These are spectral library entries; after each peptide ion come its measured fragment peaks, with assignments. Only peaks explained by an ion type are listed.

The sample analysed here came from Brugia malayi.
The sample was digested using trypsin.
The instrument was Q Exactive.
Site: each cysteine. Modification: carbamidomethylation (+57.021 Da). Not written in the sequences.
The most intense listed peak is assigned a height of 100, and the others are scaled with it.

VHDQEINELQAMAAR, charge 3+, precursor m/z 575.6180
101.071	22	Q immonium
102.055	42	E immonium
110.071	43	H immonium
158.092	13	y1-NH3
175.119	37	y1
200.139	13	int(IN-CO)
228.134	10	int(IN)
237.134	24	b2
244.092	23	int(DQ)
246.156	11	y2
253.092	10	int(HD)
317.192	27	y3
352.161	12	b3
448.233	38	y4
480.218	11	b4
483.219	32	b8²⁺
519.270	86	y5
609.261	43	b5
630.301	11	y6-NH3
647.328	100	y6
722.344	28	b6
760.411	20	y7
836.387	19	b7
965.431	60	b8
1078.510	10	b9
ID confidence: almost certain

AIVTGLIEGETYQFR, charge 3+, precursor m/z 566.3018
101.071	9	Q immonium
102.055	44	E immonium
120.081	14	F immonium
136.076	45	Y immonium
157.133	100	a2
158.092	15	y1-NH3
159.076	16	int(TG)
173.128	8	int(VT-CO)
175.119	27	y1
183.112	9	int(VT-H2O)
185.128	52	b2
187.071	17	int(EG)
201.123	15	int(VT)
240.134	21	int(VTG-H2O)
243.134	9	int(IE)
258.144	10	int(VTG)
272.160	23	int(TGL)
284.196	13	b3
305.160	9	y2-NH3
322.187	20	y2
371.228	13	int(IVTG)
385.243	12	b4
433.219	7	y3-NH3
442.265	13	b5
450.245	30	y3
555.349	20	b6
613.308	34	y4
714.355	39	y5
843.398	9	y6
900.418	44	y7
1011.452	15	y8-H2O
1029.462	37	y8
1142.543	9	y9
ID confidence: almost certain

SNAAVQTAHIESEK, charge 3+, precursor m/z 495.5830
101.071	28	Q immonium
102.055	30	E immonium
110.071	94	H immonium
115.087	18	int(AA-CO)
129.102	72	y1-H2O
130.086	40	y1-NH3
143.081	22	int(AA)
147.113	55	y1
185.055	33	b2-NH3
202.082	100	b2
228.133	21	int(VQ)
256.092	23	b3-NH3
273.119	24	b3
310.150	21	int(TAH)
327.129	26	b4-NH3
492.228	18	y4
512.756	25	y9-H2O²⁺
513.247	21	y9-NH3²⁺
521.760	17	y9²⁺
571.295	62	y10²⁺
605.312	18	y5
606.812	31	y11²⁺
642.331	53	y12²⁺
742.368	28	y6
813.405	20	y7
914.456	34	y8
ID confidence: almost certain

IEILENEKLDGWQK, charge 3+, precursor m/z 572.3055
101.071	14	Q immonium
102.055	17	E immonium
129.102	44	y1-H2O
130.086	12	y1-NH3
147.113	21	y1
159.091	16	W immonium
215.138	100	a2
243.133	63	b2
258.144	23	y2-NH3
518.272	12	y4
623.805	15	y10²⁺
680.346	27	y11²⁺
736.888	61	y12²⁺
746.382	9	y6
801.410	23	y13²⁺
801.910	29	y13²⁺ 13C
ID confidence: almost certain

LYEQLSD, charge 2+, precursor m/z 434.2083
101.072	21	Q immonium
116.035	18	y1-H2O
134.045	57	y1
136.076	100	Y immonium
221.077	39	y2
242.150	12	int(QL)
249.160	53	a2
258.109	12	int(EQ)
277.155	27	b2
293.114	13	int(YE)
406.197	15	b3
421.174	17	int(YEQ)
534.255	15	b4
ID confidence: almost certain